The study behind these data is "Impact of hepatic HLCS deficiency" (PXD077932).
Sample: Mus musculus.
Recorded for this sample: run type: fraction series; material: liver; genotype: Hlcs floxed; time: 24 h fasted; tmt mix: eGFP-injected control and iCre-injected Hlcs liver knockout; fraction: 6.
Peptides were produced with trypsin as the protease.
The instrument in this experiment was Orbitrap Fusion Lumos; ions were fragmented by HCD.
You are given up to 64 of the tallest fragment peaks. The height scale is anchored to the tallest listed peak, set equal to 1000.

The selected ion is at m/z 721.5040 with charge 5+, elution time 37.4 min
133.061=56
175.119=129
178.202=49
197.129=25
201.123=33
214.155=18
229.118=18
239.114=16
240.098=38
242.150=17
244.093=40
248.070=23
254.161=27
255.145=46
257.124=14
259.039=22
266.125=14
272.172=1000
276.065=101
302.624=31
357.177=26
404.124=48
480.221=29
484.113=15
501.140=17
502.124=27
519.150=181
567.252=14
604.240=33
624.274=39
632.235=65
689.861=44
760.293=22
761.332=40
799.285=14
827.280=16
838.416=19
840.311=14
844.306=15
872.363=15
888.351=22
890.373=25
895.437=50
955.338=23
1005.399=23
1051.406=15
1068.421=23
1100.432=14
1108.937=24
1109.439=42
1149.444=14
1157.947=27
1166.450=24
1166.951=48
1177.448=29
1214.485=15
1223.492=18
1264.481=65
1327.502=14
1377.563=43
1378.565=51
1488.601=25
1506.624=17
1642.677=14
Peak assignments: y1 +R = 175.119, y2 +P = 272.172, y7 = 838.416, y8 +G = 895.437, b2 +DC[Carbamidomethyl] = 276.065, b3 +Q = 404.124, b4 +D = 519.150, b5 +I = 632.235, b6 +Q = 760.293, b7 +Q = 888.351, y2-H2O = 254.161, y2-NH3 = 255.145, b4-H2O = 501.140, b4-NH3 = 502.124, a2 = 248.070, a5 = 604.240, int(LS) = 201.123, int(IQ-CO) = 214.155, int(DI) = 229.118, int(IQ) = 242.150, int(QD) = 244.093, int(QQ) = 257.124, int(HQ) = 266.125, int(QDI) = 357.177, int(HVQD) = 480.221
What it could be:
#1 DC[Carbamidomethyl]QDIQQLDSEENDHQLSGDDEHGSHVQDPR [good, 90%]
PTMs: carbamidomethylation on C2
Matched intensity: 66%
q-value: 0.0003
Protein match: Asialoglycoprotein receptor 2 (Asgr2, P24721)
Taxon: Mus musculus